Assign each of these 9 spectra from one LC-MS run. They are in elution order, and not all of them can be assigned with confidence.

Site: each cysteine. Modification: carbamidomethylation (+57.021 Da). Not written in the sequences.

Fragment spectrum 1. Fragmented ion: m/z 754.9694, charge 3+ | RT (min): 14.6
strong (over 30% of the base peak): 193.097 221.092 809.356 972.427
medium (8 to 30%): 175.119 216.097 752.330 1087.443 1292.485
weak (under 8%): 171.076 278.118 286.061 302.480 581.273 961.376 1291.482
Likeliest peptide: GYGSEGHDSANTDYGGNYNER
Est. probability: 90%
Other candidates: none
Modifications: none
Elemental formula: C92H127N29O39
Bonds covered: 9 of 20
Explained peaks: 175.119 [y1]; 193.097 [a2]; 216.097 [internal NT]; 221.092 [b2]; 278.118 [b3]; 581.273 [y4]; 752.330 [y6]; 809.356 [y7]; 961.376 [b10]; 972.427 [y8]; 1087.443 [y9]; 1291.482 [b13]; 1292.485 [b13 isotope]

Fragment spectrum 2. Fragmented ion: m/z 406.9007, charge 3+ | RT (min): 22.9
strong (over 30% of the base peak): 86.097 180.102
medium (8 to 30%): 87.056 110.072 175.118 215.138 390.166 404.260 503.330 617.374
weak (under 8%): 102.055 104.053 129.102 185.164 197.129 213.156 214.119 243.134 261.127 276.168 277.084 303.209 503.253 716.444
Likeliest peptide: LM(ox)ELVNVTRK
Est. probability: 99%
Other candidates: none
Modifications: oxidation on M2
Elemental formula: C52H95N15O16S
Bonds covered: 7 of 9
Explained peaks: 86.097 [imm. L/I]; 87.056 [imm. N]; 102.055 [imm. E]; 104.053 [imm. M]; 129.102 [y1-H2O]; 197.129 [b2-CH4SO]; 214.119 [internal VN]; 215.138 [internal EL-CO]; 243.134 [internal EL]; 261.127 [b2]; 277.084 [internal M(ox)E]; 303.209 [y2]; 390.166 [b3]; 404.260 [y3]; 503.253 [b4]; 503.330 [y4]; 617.374 [y5]; 716.444 [y6]

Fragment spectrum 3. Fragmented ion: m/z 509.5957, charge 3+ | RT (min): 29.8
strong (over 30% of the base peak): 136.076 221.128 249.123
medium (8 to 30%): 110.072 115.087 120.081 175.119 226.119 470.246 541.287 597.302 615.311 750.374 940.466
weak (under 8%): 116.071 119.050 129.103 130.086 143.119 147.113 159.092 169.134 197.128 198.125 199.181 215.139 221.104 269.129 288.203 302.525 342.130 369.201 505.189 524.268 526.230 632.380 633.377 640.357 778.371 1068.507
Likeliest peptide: TFIPQGGADVATGHR
Est. probability: 99%
Other candidates: none
Modifications: none
Elemental formula: C66H103N21O21
Bonds covered: 8 of 14
Explained peaks: 110.072 [imm. H]; 120.081 [imm. F]; 175.119 [y1]; 198.125 [internal PQ-CO]; 221.128 [a2]; 226.119 [internal PQ]; 249.123 [b2]; 369.201 [y3]; 470.246 [y4]; 524.268 [y5-NH3]; 526.230 [internal PQGGAD]; 541.287 [y5]; 640.357 [y6]; 940.466 [y10]; 1068.507 [y11]

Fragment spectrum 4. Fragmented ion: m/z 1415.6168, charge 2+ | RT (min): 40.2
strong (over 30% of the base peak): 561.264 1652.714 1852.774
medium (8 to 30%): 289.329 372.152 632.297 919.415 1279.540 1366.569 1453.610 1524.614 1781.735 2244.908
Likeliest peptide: NSSTPVGSTFAEGAASSSSGEGETAPSSDR
Est. probability: 90%
Other candidates: none
Modifications: none
Elemental formula: C112H176N34O52
Bonds covered: 11 of 29
Explained peaks: 372.152 [b4-H2O]; 561.264 [y5]; 632.297 [y6]; 919.415 [y9]; 1279.540 [y13]; 1366.569 [y14]; 1453.610 [y15]; 1524.614 [y16]; 1652.714 [y18]; 1781.735 [y19]; 1852.774 [y20]; 2244.908 [y24]

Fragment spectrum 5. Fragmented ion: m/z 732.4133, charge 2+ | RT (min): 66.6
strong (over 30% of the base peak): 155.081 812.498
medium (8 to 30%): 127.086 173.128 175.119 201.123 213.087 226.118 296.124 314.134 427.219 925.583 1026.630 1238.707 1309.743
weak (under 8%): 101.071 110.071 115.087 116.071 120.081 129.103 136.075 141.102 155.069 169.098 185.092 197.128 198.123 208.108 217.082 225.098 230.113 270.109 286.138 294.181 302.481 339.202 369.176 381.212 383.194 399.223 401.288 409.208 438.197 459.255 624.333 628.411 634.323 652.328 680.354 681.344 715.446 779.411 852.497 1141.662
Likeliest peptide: GPAPDTLPSGAVLLR
Est. probability: 99%
Other candidates: none
Modifications: none
Elemental formula: C65H110N18O20
Bonds covered: 10 of 14
Explained peaks: 127.086 [a2]; 141.102 [internal PA-CO]; 155.081 [b2]; 169.098 [internal PA]; 175.119 [y1]; 185.092 [internal PS]; 198.123 [a3]; 208.108 [b3-H2O]; 213.087 [internal PD]; 217.082 [internal DT]; 226.118 [b3]; 296.124 [internal PDT-H2O]; 314.134 [internal PDT]; 399.223 [internal TLPS]; 401.288 [y3]; 427.219 [internal PDTL]; 438.197 [b5]; 624.333 [a7]; 628.411 [y6]; 634.323 [b7-H2O]; 652.328 [b7]; 715.446 [y7]; 812.498 [y8]; 925.583 [y9]; 1026.630 [y10]; 1141.662 [y11]; 1238.707 [y12]; 1309.743 [y13]

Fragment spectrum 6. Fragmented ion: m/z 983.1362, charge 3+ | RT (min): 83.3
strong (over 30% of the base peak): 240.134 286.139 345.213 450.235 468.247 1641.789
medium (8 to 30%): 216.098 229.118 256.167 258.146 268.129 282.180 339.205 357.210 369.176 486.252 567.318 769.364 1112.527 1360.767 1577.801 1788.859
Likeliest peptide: EGVVTVEESQTFGTELELTEGM(ox)RFDK
Est. probability: 60%
Other candidates: none
Explained peaks: 216.098 [internal SQ]; 229.118 [internal VE]; 256.167 [internal GVV]; 258.146 [a3]; 268.129 [b3-H2O]; 286.139 [b3]; 357.210 [internal GVVT]; 468.247 [b5-H2O]; 486.252 [b5]; 567.318 [b6-H2O]; 769.364 [y6]; 1112.527 [y9]; 1641.789 [y14]; 1788.859 [y15]

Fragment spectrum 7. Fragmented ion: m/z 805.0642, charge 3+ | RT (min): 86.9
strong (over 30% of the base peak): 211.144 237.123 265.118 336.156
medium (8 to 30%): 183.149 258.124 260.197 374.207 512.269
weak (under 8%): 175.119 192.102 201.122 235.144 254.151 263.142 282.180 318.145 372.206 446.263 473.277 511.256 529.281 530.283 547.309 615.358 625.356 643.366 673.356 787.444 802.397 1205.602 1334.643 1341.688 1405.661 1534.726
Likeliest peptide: TYAAPLYVEAEFM(ox)NHLTGEIK
Est. probability: 90%
Other candidates: none
Modifications: oxidation on M13
Elemental formula: C110H165N25O34S
Bonds covered: 9 of 20
Explained peaks: 183.149 [internal PL-CO]; 211.144 [internal PL]; 235.144 [internal YV-CO]; 237.123 [a2]; 260.197 [y2]; 263.142 [internal YV]; 265.118 [b2]; 282.180 [internal APL]; 318.145 [b3-H2O]; 336.156 [b3]; 374.207 [internal PLY]; 446.263 [y4]; 473.277 [internal PLYV]; 530.283 [y5-NH3]; 547.309 [y5]; 643.366 [y6-NH3]; 673.356 [internal PLYVEA]; 1205.602 [y10]; 1334.643 [y11]; 1341.688 [y12-CH4SO]; 1405.661 [y12]; 1534.726 [y13]

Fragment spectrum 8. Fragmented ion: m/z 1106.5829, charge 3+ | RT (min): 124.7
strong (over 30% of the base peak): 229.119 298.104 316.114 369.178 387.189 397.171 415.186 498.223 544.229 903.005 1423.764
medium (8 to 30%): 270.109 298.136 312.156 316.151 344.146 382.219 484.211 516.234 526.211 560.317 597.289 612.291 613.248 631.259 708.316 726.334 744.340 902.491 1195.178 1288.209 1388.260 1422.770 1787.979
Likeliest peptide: EADVESLWDSIGLVPQRPFLFTGTVASNLR
Est. probability: 90%
Other candidates: none
Modifications: none
Elemental formula: C150H233N39O46
Bonds covered: 8 of 29
Explained peaks: 229.119 [internal VE]; 298.104 [b3-H2O]; 316.114 [b3]; 316.151 [internal VES]; 344.146 [internal DVE]; 382.219 [internal PQR]; 387.189 [a4]; 397.171 [b4-H2O]; 415.186 [b4]; 516.234 [a5]; 526.211 [b5-H2O]; 544.229 [b5]; 560.317 [y5]; 613.248 [b6-H2O]; 631.259 [b6]; 726.334 [b7-H2O]; 744.340 [b7]; 902.491 [y16 2+]; 1422.770 [y13]

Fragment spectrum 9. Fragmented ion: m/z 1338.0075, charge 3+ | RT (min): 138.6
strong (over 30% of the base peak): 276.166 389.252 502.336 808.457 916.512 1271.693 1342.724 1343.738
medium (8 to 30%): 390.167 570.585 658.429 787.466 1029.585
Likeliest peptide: AEGAGPILVIGTTNDPATPYEWSESLANQLEEGVLITR
Est. probability: 90%
Other candidates: none
Modifications: none
Elemental formula: C177H279N45O61
Bonds covered: 10 of 37
Explained peaks: 276.166 [y2]; 389.252 [y3]; 390.167 [internal PYE]; 502.336 [y4]; 658.429 [y6]; 787.466 [y7]; 808.457 [b9]; 916.512 [y8]; 1029.585 [y9]; 1271.693 [y11]; 1342.724 [y12]; 1343.738 [y12 isotope]

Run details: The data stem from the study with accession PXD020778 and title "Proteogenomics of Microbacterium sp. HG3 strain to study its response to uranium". Source organism: Microbacterium sp. Sample conditions: strain: HG3. Proteins were cut into peptides with trypsin. The mass spectrometer used for acquisition was Q Exactive HF.